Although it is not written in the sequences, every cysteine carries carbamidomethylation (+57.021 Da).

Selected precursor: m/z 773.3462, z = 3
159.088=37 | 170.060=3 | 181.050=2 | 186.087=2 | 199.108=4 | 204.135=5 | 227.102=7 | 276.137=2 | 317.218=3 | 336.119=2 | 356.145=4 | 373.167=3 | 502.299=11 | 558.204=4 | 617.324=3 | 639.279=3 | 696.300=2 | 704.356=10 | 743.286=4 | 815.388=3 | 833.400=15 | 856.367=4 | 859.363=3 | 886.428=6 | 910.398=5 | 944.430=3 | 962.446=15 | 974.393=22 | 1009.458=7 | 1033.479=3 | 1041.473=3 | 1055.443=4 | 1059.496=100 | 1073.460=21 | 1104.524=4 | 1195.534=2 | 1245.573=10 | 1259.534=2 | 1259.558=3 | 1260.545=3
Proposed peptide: M[+15.9949]KDTFGYDVWPEESDGQLGK [confident]
Modifications: oxidation on M1; Monoisotopic mass: 2317.0209 Da; Precursor mass error: -1.8 ppm; Share of listed intensity explained: 80%; Backbone bonds with an ion: 14 of 19; Taxon: Sordaria macrospora; Neutral mass: 2317.017 Da
Annotated peaks: 186.087: internal GQ, 199.108: internal PE-CO, 204.135: y2+, 227.102: internal PE, 276.137: b2+, 317.218: y3+, 336.119: internal GYD, 356.145: internal PEE, 502.299: y5+, 558.204: internal PEESD, 617.324: y6+, 639.279: b5+, 696.300: b6+, 704.356: y7+, 815.388: y8-H2O+, 833.400: y8+, 859.363: b7+, 910.398: b8-CH4SO+, 944.430: y9-H2O+, 962.446: y9+, 974.393: b8+, 1009.458: b9-CH4SO+, 1041.473: y10-H2O+, 1055.443: b9-H2O+, 1059.496: y10+, 1073.460: b9+, 1195.534: b10-CH4SO+, 1245.573: y11+, 1259.534: b10+, 1260.545: b10+ M+1

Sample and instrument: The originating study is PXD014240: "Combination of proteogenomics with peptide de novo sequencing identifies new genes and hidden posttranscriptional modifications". The sample was taken from Sordaria macrospora. Sample conditions: strain: R19027 (wild type); genotype: wild type; genome: PRJNA391581; material: mycelium; time: 7 days; medium: BMM liquid medium; method: trypsin digestion, pH 8. Peptides were produced with trypsin as the protease.